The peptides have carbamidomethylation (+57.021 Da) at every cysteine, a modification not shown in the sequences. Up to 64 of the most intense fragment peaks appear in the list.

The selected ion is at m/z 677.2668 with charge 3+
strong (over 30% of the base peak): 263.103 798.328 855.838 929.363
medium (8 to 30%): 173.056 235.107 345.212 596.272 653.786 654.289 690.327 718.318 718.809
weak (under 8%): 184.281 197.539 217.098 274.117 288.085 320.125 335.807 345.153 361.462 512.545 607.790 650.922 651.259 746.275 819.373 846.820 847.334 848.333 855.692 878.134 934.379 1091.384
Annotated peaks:
* 345.212 = y3 +PTK
* 690.327 = y6 +ANC
* 819.373 = y7 +E
* 934.379 = y8 +D
* 596.272 = y10++ +RT
* 653.786 = y11++ +D
* 718.318 = y12++ +E
* 798.328 = y13++ +C
* 855.838 = y14++ +D
* 929.363 = y15++ +F
* 173.056 = b2 +GD
* 320.125 = b3 +F
* 846.820 = y14-H2O++
* 847.334 = y14-NH3++
* 235.107 = int. DF-CO
* 263.103 = int. DF
* 654.289 = y11++ iso1
Call: GDFDCEDRTDEANCPTK
ID confidence: 0.99
Modified residues: only the fixed ones
Elemental formula: C79H120N24O35S2
Calculated mass: 2028.7789 Da
Precursor error: -0.2 ppm
Explained intensity: 82%
Measured neutral mass: 2028.779 Da
Residues the ladder does not order: G1-D2, R8-T9, A12-C14, P15-K17

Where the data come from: The sample analysed here came from Homo sapiens. Experimental condition: strain: OVCAR433; material: exosomes from cell culture; health: epithelial ovarian cancer; method: Q Exactive LC-MS/MS. Fragmentation: HCD.